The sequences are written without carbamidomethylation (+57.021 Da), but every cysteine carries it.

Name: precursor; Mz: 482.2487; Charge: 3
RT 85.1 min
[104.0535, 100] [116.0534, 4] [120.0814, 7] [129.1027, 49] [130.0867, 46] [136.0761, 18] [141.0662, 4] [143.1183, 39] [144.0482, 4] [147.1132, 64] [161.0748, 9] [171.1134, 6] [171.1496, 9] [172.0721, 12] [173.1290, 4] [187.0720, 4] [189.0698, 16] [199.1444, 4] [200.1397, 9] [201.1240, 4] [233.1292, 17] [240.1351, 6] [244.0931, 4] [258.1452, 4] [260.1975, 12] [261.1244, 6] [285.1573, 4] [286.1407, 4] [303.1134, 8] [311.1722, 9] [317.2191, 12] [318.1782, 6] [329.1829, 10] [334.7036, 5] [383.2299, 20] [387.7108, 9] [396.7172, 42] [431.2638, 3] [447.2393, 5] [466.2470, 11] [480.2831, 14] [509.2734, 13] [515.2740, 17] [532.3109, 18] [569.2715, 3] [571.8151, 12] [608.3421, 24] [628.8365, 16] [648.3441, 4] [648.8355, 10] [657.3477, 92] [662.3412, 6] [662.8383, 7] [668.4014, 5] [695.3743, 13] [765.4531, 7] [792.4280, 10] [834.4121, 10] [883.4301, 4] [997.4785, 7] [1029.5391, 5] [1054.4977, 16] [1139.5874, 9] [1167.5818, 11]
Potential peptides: {"MGNIYRTEYGLK": "high, 99%"}
PTMs: none
Formula: C64H101N17O19S
Precursor mass error: +4.3 ppm
Intensity explained: 60%
Source protein: Large ribosomal subunit protein uL3m (MRPL3, P09001)
Organism: Homo sapiens
Neutral mass: 1443.724 Da
Matched peaks:
ion	m/z
M immonium	104.0535
y(11)^2	657.3477
y(1)	147.1132
y(1)-18	129.1027
y(1)-17	130.0867
int GL-28	143.1183
Y immonium	136.0761
y(8)^2	515.2740
b(2)	189.0698
y(10)^2	628.8365
y(4)	480.2831
y(2)	260.1975
int GN	172.0721
y(9)^2	571.8151
y(3)	317.2191
y(11)-17^2	648.8355
a(2)	161.0748
b(3)	303.1134
int GL	171.1134
y(8)	1029.5391
int GNI	285.1573
y(11)-18^2	648.3441

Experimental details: Source species: Homo sapiens. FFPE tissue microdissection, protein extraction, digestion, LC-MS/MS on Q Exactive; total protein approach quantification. Sample conditions: material: colorectal tissue, microdissected cells (FFPE); clinical group: cancer. Proteolytic enzyme: trypsin. Precursors were fragmented using HCD.